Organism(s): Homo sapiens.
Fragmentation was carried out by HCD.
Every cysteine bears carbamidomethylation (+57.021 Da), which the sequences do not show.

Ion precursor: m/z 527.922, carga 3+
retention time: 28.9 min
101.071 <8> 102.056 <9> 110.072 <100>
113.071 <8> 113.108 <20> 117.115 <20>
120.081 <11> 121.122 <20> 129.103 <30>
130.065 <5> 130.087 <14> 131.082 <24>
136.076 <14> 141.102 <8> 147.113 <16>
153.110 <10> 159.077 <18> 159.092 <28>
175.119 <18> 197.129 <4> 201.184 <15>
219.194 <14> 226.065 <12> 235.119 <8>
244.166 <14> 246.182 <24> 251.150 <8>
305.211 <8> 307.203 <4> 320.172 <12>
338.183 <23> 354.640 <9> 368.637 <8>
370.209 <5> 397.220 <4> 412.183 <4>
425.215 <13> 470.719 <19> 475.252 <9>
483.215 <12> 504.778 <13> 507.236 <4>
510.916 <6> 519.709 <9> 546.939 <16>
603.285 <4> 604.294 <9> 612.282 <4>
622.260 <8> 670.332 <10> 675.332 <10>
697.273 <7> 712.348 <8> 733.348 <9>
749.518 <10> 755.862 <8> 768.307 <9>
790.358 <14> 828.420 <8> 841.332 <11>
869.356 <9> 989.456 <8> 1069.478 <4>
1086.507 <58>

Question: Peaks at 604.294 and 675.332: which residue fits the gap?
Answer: The gap amounts to 71.038; the matching residue is alanine (A) at residue mass 71.037.

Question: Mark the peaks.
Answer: 147.113 y1 | 246.182 y2 | 475.252 y4 | 604.294 y5 | 675.332 y6 | 790.358 y7 | 989.456 y9 | 1086.507 y10 | 612.282 y11²⁺ | 712.348 y13²⁺ | 755.862 y14²⁺ | 159.077 b2 | 129.103 y1-H2O | 130.087 y1-NH3 | 1069.478 y10-NH3 | 603.285 y11-H2O²⁺ | 131.082 a2 | 320.172 internal SLH-H2O | 338.183 internal SLH | 412.183 internal PAQD | 425.215 internal SSLH | 101.071 Q immonium | 102.056 E immonium | 110.072 H immonium

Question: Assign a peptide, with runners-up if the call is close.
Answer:
* ASSLHPAQDAENDVK (near certain)

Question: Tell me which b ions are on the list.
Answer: b2.

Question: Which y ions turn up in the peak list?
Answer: y1, y2, y4, y5, y6, y7, y9, y10, y11, y13 and y14.

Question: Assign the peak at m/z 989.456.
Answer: Peak m/z 989.456 -> y9: the last 9 residues (AQDAENDVK), charge 1+.

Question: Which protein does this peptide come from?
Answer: Probable ATP-dependent RNA helicase DDX60 (DDX60, Q8IY21), residues 708 to 722.